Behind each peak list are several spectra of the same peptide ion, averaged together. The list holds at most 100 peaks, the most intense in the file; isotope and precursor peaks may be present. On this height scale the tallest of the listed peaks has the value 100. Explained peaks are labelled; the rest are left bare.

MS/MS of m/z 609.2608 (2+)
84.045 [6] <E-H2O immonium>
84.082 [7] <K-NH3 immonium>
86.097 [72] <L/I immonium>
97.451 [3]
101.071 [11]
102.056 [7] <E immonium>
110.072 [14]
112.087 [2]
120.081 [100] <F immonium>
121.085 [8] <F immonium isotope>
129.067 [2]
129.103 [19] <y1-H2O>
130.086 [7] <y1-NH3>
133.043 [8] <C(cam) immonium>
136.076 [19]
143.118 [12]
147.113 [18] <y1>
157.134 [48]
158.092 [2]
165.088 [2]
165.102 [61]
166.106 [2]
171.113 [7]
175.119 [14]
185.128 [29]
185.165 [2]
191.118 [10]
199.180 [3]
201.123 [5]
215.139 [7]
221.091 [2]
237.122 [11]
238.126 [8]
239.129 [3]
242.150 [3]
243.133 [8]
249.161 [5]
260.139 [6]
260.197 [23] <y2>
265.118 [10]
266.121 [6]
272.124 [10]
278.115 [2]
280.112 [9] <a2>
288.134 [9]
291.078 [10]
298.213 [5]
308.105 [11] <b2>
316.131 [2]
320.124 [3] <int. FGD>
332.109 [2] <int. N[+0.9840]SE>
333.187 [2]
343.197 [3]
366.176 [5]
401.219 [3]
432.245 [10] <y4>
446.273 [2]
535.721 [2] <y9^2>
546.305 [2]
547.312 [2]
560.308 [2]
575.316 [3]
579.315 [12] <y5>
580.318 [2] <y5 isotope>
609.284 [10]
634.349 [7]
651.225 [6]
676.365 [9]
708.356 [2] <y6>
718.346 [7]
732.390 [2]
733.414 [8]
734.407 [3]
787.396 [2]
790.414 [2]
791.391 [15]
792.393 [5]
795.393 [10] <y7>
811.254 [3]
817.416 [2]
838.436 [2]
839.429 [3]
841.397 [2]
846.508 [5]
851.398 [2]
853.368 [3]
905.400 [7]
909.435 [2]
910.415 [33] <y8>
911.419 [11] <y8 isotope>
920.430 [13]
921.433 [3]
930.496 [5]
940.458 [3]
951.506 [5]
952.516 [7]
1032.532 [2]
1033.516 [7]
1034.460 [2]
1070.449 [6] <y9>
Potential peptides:
- FC[+57.0215]N[+0.9840]SEFGDLK (confidence 99%)
Mods: carbamidomethylation on C2 and deamidation on N3
Monoisotopic mass: 1216.5070 Da
Explained intensity: 42%
Bond coverage: 8 of 9
Protein match: UPF0502 protein YceH (yceH, P29217)
Residues whose order the peaks leave open: G7-D8

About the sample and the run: The sample analysed here came from Escherichia coli. The peptide ions were fragmented by HCD.